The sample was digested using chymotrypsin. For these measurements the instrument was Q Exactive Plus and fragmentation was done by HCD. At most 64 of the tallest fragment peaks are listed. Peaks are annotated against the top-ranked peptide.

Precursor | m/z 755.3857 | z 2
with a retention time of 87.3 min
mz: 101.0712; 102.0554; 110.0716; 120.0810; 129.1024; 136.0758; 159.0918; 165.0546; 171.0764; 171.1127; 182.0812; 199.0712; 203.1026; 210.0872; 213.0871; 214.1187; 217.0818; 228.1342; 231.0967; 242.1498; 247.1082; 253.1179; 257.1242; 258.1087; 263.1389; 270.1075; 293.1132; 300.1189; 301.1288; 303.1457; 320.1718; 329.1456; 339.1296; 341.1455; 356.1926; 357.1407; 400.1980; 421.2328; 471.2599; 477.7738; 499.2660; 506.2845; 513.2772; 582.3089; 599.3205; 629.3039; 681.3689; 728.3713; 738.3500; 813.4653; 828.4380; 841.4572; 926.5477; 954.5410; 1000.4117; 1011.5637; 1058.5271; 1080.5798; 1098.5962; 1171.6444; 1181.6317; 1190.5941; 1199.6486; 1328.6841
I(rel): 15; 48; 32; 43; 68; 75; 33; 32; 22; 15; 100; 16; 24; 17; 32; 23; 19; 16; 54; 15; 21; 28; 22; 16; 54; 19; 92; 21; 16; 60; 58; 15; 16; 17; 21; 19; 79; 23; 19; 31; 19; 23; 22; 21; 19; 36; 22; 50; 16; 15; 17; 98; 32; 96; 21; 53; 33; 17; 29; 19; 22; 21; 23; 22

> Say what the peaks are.
102.0554: E immonium, 136.0758: Y immonium, 171.1127: internal LG, 182.0812: y1, 203.1026: internal TE-CO, 213.0871: internal PD, 231.0967: internal TE, 293.1132: y2-H2O, 303.1457: b2-NH3, 320.1718: b2, 400.1980: b3-NH3, 421.2328: b7 2+, 477.7738: b8 2+, 506.2845: b9 2+, 629.3039: b5, 728.3713: b6, 813.4653: a7, 841.4572: b7, 926.5477: a8, 954.5410: b8, 1011.5637: b9, 1080.5798: b10-H2O, 1098.5962: b10, 1171.6444: a11, 1181.6317: b11-H2O, 1190.5941: y11, 1199.6486: b11, 1328.6841: b12

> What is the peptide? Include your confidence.
YRPPDVLLGSTEY
Estimated confidence: 99%